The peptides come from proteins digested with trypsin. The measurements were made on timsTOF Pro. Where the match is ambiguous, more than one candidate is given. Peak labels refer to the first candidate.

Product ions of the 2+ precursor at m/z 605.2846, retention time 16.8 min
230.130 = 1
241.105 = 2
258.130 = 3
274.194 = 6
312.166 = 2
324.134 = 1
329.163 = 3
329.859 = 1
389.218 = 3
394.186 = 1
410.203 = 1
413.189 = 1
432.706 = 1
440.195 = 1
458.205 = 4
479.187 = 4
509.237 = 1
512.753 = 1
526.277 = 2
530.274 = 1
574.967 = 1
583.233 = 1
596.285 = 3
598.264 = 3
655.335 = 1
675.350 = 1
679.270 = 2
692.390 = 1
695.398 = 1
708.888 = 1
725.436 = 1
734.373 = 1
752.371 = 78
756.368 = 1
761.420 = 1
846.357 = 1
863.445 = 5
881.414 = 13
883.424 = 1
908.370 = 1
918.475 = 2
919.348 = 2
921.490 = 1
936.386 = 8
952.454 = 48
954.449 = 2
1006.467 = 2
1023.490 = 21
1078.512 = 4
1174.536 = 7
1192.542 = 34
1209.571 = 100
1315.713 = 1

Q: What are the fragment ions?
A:
| m/z | ion |
|---|---|
| 230.130 | a2 |
| 329.163 | b3 |
| 389.218 | y3 |
| 440.195 | b4-H2O |
| 458.205 | b4 |
| 479.187 | int PEHD |
| 526.277 | y4 |
| 596.285 | precursor-H2O++ |
| 752.371 | y6 |
| 881.414 | y7 |
| 936.386 | b8 |
| 952.454 | y8 |
| 1006.467 | y9-NH3 |
| 1023.490 | y9 |
| 1209.571 | precursor |

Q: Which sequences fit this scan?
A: {"WAAEPEHDVR": "almost certain"}

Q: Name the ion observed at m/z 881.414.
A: You are looking at y7 at m/z 881.414, which corresponds to the last 7 residues (EPEHDVR), charge 1+.

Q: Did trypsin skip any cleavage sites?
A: There are none.